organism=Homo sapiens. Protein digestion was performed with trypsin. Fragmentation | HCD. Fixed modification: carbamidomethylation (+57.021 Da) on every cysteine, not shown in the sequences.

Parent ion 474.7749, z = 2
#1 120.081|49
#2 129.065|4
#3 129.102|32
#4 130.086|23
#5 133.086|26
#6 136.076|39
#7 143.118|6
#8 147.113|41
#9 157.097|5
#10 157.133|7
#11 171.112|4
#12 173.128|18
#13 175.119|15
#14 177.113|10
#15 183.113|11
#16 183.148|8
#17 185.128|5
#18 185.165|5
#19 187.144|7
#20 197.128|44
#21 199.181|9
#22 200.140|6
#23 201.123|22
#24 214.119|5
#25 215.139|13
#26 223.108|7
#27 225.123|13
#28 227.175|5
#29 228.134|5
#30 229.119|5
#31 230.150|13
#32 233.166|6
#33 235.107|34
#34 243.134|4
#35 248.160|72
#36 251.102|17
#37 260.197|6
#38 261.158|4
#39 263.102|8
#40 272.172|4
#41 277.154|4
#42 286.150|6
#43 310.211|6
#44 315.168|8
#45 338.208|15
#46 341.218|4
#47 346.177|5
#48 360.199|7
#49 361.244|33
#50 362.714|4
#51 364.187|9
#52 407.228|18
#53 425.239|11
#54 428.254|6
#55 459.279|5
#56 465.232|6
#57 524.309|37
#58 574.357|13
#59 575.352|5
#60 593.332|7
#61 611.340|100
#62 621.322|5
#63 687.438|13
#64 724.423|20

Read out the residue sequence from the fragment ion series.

The precursor's neutral mass is 947.535 Da, given m/z 474.7749 and charge 2+.

y series, read from the C-terminus, beginning at water plus a proton (19.018):
y1 147.113: +128.095 = K
y2 248.160: +101.047 = T
y3 361.244: +113.084 = L/I
y4 524.309: +163.065 = Y
y5 611.340: +87.031 = S
y6 724.423: +113.083 = L/I
Last y ion to whole peptide (MH+): 224.12 = an open gap

Start at 1.007 (a proton) and follow the b series from the N-terminus:
b? 225.123: +224.116 = an open gap
b? 338.208: +113.085 = L/I
b? 425.239: +87.031 = S

Result: [224.116 Da]LSYLTK, incomplete where a mass is shown. I and L are not distinguished.

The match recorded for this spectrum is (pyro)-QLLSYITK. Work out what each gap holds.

224.116: (pyro)-QL, 224.116 by calculation
Peptide mass: 947.533 Da (calculated).

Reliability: 99%
What each peak is: 147.11: y1 | 248.16: y2 | 361.24: y3 | 524.31: y4 | 611.34: y5 | 724.42: y6 | 362.71: y6^2 | 225.12: b2 | 338.21: b3 | 425.24: b4 | 129.10: y1-H2O | 130.09: y1-NH3 | 230.15: y2-H2O | 593.33: y5-H2O | 407.23: b4-H2O | 197.13: a2 | 310.21: a3 | 173.13: internal LS-CO | 183.11: internal LS-H2O | 187.14: internal IT-CO | 199.18: internal LL-CO | 201.12: internal LS | 215.14: internal IT | 223.11: internal SY-CO | 227.18: internal LL | 251.10: internal SY | 277.15: internal YI | 346.18: internal LSY-H2O | 364.19: internal LSY | 465.23: internal SYIT | 136.08: Y immonium